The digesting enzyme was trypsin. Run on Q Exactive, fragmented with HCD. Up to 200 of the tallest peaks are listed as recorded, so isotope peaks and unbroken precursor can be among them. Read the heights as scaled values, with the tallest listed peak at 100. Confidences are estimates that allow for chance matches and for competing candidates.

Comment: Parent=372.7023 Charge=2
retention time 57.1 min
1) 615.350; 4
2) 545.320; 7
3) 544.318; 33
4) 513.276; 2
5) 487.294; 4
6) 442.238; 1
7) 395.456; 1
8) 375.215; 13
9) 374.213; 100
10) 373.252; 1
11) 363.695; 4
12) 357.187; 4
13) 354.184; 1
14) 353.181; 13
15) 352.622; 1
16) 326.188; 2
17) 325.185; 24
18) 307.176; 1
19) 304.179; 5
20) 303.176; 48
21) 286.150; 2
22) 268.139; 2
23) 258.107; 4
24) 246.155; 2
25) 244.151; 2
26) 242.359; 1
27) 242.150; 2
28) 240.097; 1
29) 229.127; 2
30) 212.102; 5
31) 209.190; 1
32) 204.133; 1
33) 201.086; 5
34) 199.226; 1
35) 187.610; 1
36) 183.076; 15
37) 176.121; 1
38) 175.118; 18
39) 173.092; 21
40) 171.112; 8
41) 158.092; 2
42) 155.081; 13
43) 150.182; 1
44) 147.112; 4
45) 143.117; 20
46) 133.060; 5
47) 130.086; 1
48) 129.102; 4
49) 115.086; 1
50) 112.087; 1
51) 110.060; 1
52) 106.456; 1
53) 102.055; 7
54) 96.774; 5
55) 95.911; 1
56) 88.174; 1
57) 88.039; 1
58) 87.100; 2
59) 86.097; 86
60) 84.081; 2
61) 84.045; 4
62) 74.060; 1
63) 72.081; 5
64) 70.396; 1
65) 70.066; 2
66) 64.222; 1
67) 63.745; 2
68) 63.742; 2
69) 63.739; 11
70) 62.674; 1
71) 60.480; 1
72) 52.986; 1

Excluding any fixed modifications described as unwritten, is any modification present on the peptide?
No, none.

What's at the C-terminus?
Arginine, R.

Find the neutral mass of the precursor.
743.390 Da, found by subtracting 1.00728 from the m/z and multiplying the difference by 2.

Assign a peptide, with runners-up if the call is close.
- EAGLAGAR	99%

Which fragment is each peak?
mz,ion
175.118,y_1
246.155,y_2
303.176,y_3
187.610,y_4++
487.294,y_5
244.151,y_5++
544.318,y_6
615.350,y_7
201.086,b_2
258.107,b_3
158.092,y_1-NH3
229.127,y_2-NH3
286.150,y_3-NH3
357.187,y_4-NH3
183.076,b_2-H2O
240.097,b_3-H2O
353.181,b_4-H2O
102.055,a_1
173.092,a_2
363.695,p-H2O++
143.117,internal GL-CO
171.112,internal GL
242.150,internal AGL
84.045,imm(E-H2O)
86.097,imm(L/I)
112.087,imm(R-NH3)
87.100,imm(L/I) isotope
176.121,y_1 isotope
304.179,y_3 isotope
354.184,b_4-H2O isotope
545.320,y_6 isotope

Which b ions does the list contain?
b2 and b3.

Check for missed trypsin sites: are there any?
Missed cleavages: none.

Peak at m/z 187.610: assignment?
The ion y_4++ gives the peak at m/z 187.610; it corresponds to the last 4 residues (AGAR), charge 2+.

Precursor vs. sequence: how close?
We calculate m/z 372.7036, so the error is -3.4 ppm.